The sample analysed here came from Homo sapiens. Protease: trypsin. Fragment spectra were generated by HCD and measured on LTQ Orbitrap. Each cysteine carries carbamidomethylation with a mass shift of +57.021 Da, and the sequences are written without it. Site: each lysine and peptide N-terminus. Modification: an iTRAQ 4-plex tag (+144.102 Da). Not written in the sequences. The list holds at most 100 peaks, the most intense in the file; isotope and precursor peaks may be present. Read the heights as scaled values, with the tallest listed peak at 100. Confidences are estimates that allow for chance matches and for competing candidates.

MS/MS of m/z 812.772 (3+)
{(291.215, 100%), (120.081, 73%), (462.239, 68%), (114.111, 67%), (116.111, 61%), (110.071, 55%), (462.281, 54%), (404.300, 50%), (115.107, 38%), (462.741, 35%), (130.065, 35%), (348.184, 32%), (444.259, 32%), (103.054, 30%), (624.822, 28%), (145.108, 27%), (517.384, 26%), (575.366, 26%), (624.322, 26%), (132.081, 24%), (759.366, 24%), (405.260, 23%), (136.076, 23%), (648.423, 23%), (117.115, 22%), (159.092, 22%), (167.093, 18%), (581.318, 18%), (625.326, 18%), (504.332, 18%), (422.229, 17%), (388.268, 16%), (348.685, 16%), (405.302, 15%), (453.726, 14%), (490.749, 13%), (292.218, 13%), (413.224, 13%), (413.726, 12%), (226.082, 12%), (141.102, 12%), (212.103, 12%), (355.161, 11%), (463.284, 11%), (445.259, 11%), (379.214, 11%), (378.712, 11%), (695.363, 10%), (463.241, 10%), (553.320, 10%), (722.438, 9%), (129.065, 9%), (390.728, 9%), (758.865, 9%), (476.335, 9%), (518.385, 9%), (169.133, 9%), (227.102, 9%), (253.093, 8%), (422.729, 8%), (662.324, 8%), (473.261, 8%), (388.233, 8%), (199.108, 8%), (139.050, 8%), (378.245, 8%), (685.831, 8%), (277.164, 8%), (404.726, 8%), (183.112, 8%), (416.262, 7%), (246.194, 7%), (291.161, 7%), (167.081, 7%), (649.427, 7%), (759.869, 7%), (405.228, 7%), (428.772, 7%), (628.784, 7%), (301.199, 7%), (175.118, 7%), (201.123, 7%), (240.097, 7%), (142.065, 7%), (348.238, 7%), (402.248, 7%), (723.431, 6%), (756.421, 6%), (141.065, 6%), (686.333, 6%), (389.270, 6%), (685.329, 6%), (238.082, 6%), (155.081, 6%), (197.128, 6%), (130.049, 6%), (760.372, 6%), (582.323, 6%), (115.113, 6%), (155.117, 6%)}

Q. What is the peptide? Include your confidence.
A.
* FLVHDSFWALPEQFLGNK (99%)

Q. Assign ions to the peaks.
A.
110.071 → immonium H
114.111 → tag reporter
115.107 → tag reporter
115.113 → tag reporter
116.111 → tag reporter
117.115 → tag reporter
120.081 → immonium F
145.108 → intact tag
159.092 → immonium W
291.215 → y1+
292.218 → y1+ isotope
355.161 → internal PEQ
378.712 → b5++
388.233 → y2-NH3+
405.260 → b2+
413.224 → b6-H2O++
413.726 → b6-H2O++ isotope
422.229 → b6++
422.729 → b6++ isotope
462.281 → y3+
463.284 → y3+ isotope
476.335 → a3+
504.332 → b3+
575.366 → y4+
624.322 → b9++
624.822 → b9++ isotope
625.326 → b9++ 2nd isotope
722.438 → y5+
756.421 → b5+

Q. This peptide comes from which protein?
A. Basement membrane-specific heparan sulfate proteoglycan core protein (HSPG2, P98160), residues 589 to 606.

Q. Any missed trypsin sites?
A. None.